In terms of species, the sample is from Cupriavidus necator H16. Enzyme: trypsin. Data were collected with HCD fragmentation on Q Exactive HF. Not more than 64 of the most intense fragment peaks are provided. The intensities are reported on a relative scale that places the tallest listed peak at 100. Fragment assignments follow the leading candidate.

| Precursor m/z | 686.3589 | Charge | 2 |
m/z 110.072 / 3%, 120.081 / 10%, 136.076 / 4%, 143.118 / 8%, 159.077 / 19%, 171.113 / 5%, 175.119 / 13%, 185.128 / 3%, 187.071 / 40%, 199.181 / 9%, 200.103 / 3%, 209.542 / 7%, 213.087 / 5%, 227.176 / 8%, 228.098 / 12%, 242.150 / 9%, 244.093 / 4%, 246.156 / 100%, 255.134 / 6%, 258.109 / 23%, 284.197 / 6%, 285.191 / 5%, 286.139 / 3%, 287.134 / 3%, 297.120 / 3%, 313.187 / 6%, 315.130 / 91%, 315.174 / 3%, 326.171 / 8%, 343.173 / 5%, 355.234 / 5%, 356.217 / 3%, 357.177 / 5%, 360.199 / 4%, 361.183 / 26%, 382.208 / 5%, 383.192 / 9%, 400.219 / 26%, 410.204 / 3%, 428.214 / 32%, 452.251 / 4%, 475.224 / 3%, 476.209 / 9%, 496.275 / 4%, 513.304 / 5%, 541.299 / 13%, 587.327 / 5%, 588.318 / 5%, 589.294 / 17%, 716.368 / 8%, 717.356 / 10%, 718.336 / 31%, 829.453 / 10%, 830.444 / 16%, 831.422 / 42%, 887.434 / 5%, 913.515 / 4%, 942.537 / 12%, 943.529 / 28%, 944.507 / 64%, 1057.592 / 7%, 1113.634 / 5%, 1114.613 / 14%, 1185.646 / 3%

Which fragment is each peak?
175.119 y1 | 718.336 y6 | 831.422 y7 | 944.507 y8 | 242.150 b2 | 357.177 b3 | 428.214 b4 | 541.299 b5 | 287.134 y2-NH3 | 400.219 y3-NH3 | 410.204 b4-H2O | 513.304 a5 | 315.130 int(QDA)

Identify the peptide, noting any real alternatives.
* LQDAILADDIER	near certain, 99%

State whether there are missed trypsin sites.
No missed sites.

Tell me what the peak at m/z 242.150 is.
m/z 242.150, ion b2, the first 2 residues (LQ), charge 1+.

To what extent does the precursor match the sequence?
Error in ppm: -0.7 (calculated m/z 686.3594).